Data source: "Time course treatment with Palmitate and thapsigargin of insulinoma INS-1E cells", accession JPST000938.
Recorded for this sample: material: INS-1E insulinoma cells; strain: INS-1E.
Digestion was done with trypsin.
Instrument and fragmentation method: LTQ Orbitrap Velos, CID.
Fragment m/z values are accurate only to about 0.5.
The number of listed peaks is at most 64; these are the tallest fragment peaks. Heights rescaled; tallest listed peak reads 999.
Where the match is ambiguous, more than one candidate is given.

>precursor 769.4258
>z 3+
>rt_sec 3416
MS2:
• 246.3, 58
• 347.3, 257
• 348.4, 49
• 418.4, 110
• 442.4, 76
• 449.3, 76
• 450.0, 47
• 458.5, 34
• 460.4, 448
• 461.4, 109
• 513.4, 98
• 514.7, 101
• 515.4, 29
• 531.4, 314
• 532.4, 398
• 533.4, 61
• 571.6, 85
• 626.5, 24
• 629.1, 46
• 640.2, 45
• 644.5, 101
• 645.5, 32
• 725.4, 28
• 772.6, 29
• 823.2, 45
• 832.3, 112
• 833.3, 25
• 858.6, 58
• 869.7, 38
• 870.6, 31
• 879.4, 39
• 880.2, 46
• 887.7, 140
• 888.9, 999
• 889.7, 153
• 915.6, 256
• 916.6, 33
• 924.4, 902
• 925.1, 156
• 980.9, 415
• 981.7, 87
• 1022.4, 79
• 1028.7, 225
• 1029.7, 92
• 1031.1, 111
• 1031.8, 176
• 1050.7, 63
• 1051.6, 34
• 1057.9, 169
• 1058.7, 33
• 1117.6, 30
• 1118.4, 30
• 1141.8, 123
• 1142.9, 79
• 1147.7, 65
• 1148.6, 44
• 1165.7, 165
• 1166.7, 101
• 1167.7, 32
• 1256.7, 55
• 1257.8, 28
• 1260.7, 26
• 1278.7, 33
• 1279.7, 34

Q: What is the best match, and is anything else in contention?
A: (+304.21)-LNPQTGLIDYDQLALTAR
Reliability: very high, 99%

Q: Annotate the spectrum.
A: 246.3 (y2); 347.3 (y3); 418.4 (b1); 442.4 (y4-H2O); 460.4 (y4); 461.4 (y4 13C); 513.4 (y5-H2O); 515.4 (b2-NH3); 531.4 (y5); 532.4 (b2); 533.4 (b2 13C); 571.6 (b8++); 626.5 (y6-H2O); 629.1 (b9++); 640.2 (y11++); 644.5 (y6); 645.5 (y6 13C); 772.6 (y7); 823.2 (b12-H2O++); 832.3 (b12++); 858.6 (b5); 887.7 (y8); 888.9 (b13++); 915.6 (b6); 916.6 (b6 13C); 924.4 (b14++); 980.9 (b15++); 1028.7 (b7); 1029.7 (b7 13C); 1031.1 (b16++); 1050.7 (y9); 1051.6 (y9 13C); 1057.9 (b17-H2O++); 1141.8 (b8); 1142.9 (b8 13C); 1147.7 (y10-H2O); 1165.7 (y10); 1166.7 (y10 13C); 1256.7 (b9); 1257.8 (b9 13C); 1278.7 (y11)

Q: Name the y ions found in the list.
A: y2, y3, y4, y5, y6, y7, y8, y9, y10 and y11.

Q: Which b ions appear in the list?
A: b1, b2, b5, b6, b7, b8, b9, b12, b13, b14, b15 and b16.

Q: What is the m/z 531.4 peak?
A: At m/z 531.4 the ion is y5, which denotes the last 5 residues (ALTAR), charge 1+.